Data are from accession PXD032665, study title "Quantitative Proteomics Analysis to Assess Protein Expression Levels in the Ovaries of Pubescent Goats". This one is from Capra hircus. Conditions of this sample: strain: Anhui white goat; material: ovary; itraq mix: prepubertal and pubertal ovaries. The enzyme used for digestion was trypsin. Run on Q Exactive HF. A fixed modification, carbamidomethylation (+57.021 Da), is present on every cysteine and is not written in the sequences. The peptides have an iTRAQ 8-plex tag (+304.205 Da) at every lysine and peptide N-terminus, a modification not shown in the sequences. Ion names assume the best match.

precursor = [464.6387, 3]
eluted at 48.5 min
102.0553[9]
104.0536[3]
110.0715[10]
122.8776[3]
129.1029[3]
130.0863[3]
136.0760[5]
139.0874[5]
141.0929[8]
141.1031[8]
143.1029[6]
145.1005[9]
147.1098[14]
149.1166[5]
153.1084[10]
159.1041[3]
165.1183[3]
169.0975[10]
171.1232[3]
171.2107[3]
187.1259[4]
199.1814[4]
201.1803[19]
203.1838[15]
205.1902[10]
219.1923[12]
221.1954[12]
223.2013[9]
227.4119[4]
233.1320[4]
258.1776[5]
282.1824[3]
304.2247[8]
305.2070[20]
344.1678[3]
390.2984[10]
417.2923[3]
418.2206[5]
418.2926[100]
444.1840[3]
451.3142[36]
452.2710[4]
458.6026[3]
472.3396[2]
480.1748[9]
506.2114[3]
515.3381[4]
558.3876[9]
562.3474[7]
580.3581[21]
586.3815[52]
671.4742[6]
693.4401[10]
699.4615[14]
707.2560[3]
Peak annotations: 451.3142 (y1 +K) | 580.3581 (y2 +E) | 693.4401 (y3 +L) | 418.2926 (b1 +L) | 586.3815 (b3 +PA) | 699.4615 (b4 +L) | 562.3474 (y2-H2O) | 390.2984 (a1) | 558.3876 (a3) | 671.4742 (a4) | 169.0975 (internal PA) | 102.0553 (imm. E)
Best candidate: LPALLEK
Est. probability: 0.95
Mods: only the fixed ones
Formula: C51[13C]14H114N14[15N]2O16
Calculated monoisotopic mass: 1390.9009 Da
Intensity explained: 51%
Bonds covered: 5 of 6
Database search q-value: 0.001
Residues whose order the peaks leave open: P2-A3